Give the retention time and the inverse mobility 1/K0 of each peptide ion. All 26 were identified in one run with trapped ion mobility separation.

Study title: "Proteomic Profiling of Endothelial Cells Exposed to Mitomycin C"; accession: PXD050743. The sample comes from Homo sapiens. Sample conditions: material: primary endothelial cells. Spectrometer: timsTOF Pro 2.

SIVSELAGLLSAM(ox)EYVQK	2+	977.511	62.4	1.281
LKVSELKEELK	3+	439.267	19.8	0.770
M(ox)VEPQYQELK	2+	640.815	16.3	0.957
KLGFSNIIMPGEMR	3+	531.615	43.5	0.796
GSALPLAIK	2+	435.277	31.3	0.779
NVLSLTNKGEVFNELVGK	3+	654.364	46.8	0.920
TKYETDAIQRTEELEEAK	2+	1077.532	21.7	1.245
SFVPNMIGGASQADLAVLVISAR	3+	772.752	61.2	1.008
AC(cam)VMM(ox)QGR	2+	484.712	7.6	0.831
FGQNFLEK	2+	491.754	24.9	0.846
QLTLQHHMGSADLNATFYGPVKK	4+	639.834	29.5	0.975
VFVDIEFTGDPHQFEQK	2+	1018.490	44.2	1.254
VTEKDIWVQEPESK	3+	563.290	21.3	0.786
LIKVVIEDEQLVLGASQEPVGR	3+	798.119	50.9	1.074
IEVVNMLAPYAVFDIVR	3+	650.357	63.0	0.944
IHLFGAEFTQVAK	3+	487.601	39.6	0.762
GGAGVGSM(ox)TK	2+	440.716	5.0	0.768
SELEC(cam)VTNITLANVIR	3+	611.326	54.2	0.886
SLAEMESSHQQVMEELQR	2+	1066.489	29.8	1.215
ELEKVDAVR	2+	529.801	10.8	0.880
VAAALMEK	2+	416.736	14.5	0.788
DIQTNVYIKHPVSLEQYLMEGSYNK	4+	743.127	49.2	0.997
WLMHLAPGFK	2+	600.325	41.3	0.932
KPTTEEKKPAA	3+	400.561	5.2	0.758
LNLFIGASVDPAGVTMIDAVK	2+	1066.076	60.5	1.232
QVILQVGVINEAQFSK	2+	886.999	47.7	1.117